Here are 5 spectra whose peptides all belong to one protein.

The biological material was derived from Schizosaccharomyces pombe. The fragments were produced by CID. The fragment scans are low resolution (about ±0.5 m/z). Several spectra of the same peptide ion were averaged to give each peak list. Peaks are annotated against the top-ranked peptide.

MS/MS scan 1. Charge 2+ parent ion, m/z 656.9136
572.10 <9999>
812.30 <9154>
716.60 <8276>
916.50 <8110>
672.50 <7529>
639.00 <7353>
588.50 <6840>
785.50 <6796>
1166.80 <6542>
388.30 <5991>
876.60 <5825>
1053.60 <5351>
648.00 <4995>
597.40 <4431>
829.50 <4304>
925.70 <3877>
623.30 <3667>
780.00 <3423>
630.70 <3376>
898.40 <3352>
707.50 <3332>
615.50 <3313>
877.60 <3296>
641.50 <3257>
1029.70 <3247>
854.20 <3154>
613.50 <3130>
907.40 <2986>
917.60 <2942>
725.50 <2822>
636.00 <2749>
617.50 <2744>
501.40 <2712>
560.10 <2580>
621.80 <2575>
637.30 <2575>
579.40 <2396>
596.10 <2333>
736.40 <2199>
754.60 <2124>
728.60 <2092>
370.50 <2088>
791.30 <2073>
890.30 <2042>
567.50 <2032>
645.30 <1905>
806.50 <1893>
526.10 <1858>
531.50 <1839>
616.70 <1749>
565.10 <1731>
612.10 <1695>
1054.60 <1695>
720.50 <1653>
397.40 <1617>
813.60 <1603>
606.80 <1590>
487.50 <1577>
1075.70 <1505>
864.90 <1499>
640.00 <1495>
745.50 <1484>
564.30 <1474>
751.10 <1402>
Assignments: 388.30 (y3 +QIK), 501.40 (y4 +L), 588.50 (y5 +S), 716.60 (y6 +Q), 829.50 (y7 +I), 916.50 (y8 +S), 1029.70 (y9 +I), 572.10 (y10++ +I), 397.40 (b4), 597.40 (b6 +SI), 725.50 (b7 +Q), 925.70 (b9 +SL), 1053.60 (b10 +Q), 1166.80 (b11 +I), 579.40 (b6-H2O), 707.50 (b7-H2O), 648.00 (prec-H2O++), 917.60 (y8 isotope), 1054.60 (b10 isotope)
Candidate sequences:
1) AVIISIQSLQIK, confident

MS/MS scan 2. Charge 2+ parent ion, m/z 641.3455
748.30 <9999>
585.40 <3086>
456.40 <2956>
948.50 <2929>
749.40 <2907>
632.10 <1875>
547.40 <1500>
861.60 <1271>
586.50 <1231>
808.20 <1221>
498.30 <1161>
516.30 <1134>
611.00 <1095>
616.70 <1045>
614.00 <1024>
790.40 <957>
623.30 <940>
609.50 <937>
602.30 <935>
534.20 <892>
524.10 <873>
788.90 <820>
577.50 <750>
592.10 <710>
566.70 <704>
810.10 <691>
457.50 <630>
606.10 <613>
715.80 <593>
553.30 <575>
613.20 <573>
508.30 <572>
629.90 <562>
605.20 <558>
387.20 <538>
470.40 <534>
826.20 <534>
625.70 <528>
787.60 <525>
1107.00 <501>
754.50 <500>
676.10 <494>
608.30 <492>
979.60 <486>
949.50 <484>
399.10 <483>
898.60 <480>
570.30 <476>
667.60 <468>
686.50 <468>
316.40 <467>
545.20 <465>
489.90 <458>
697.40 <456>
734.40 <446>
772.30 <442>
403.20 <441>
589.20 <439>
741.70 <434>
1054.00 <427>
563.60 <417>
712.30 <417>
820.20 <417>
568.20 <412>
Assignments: 456.40 (y4), 585.40 (y5 +E), 748.30 (y6 +Y), 861.60 (y7 +L), 948.50 (y8 +S), 534.20 (b5), 697.40 (b6 +Y), 403.20 (b4-H2O), 516.30 (b5-H2O), 457.50 (y4 isotope), 586.50 (y5 isotope), 749.40 (y6 isotope), 949.50 (y8 isotope)
Candidate sequences:
1) FSVSLYEPALR, confident

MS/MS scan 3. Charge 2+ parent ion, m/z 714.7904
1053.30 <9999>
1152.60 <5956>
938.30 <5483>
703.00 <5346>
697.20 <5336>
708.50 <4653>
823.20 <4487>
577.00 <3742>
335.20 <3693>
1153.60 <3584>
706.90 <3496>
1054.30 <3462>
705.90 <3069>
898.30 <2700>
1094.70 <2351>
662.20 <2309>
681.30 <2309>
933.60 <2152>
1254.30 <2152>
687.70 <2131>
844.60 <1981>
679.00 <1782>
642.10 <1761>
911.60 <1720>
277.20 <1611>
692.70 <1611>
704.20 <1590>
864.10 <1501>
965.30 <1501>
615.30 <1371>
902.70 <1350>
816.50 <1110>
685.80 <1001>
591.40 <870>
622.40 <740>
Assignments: 335.20 (y2 +C[Carbamidomethyl]R), 708.50 (y5 +PFE), 823.20 (y6 +D), 938.30 (y7 +D), 1053.30 (y8 +D), 1152.60 (y9 +V), 577.00 (y9++), 277.20 (b2 +FE), 965.30 (b8), 1094.70 (b9 +E), 1254.30 (b10 +C[Carbamidomethyl]), 705.90 (prec-H2O++), 1054.30 (y8 isotope), 1153.60 (y9 isotope)
Candidate sequences:
1) FEVDDDPFEC[Carbamidomethyl]R, confident

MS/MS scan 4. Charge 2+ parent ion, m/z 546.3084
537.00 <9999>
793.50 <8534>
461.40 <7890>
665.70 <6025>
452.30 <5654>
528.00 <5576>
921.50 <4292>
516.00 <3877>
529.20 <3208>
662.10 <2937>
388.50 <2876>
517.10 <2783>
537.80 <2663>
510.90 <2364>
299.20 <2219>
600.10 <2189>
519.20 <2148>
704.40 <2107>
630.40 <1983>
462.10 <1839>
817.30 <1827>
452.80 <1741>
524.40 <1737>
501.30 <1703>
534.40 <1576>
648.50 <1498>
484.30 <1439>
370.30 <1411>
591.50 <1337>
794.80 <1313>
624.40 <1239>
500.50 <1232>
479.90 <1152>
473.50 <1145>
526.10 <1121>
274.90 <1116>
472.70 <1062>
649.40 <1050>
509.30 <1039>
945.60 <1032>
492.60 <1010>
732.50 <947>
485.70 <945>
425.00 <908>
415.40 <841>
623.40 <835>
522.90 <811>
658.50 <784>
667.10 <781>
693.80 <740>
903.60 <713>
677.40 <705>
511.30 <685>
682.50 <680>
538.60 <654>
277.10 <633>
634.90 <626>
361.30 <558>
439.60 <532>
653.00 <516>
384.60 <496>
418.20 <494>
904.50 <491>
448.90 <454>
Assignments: 501.30 (y4), 630.40 (y5 +E), 793.50 (y6 +Y), 921.50 (y7 +Q), 461.40 (y7++), 510.90 (y8++ +V), 299.20 (b3 +AVQ), 704.40 (b6 +YEL), 945.60 (b8 +LQ), 370.30 (y3-H2O), 484.30 (y4-NH3), 903.60 (y7-H2O), 537.00 (prec-H2O++)
Candidate sequences:
1) AVQYELLQK, confident

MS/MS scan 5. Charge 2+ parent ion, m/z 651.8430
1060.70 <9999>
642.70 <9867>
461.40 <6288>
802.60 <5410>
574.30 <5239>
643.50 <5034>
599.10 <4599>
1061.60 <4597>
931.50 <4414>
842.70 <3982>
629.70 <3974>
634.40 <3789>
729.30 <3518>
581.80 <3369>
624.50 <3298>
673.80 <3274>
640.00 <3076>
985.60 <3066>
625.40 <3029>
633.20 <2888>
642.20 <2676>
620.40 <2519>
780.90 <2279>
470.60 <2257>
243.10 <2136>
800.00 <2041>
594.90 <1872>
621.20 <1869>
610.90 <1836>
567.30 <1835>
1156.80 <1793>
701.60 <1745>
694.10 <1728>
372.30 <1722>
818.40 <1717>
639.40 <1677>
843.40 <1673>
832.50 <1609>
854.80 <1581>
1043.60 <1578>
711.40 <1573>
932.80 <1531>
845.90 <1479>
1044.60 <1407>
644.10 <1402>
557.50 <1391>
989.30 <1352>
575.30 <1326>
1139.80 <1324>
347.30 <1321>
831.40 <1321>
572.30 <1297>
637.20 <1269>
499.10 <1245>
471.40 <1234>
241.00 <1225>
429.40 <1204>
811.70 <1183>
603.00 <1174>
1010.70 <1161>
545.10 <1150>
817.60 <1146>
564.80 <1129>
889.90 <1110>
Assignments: 347.30 (y3 +SLK), 461.40 (y4 +N), 574.30 (y5 +I), 673.80 (y6 +V), 802.60 (y7 +E), 931.50 (y8 +E), 1060.70 (y9 +E), 243.10 (b2 +IE), 372.30 (b3 +E), 729.30 (b6 +EEV), 842.70 (b7 +I), 1043.60 (b9 +NS), 1156.80 (b10 +L), 557.50 (y5-NH3), 711.40 (b6-H2O), 642.70 (prec-H2O++), 575.30 (y5 isotope), 1061.60 (y9 isotope)
Candidate sequences:
1) IEEEEVINSLK, confident

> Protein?
UPF0648 protein C3H5.09c (SPAC3H5.09c, Q6LA55).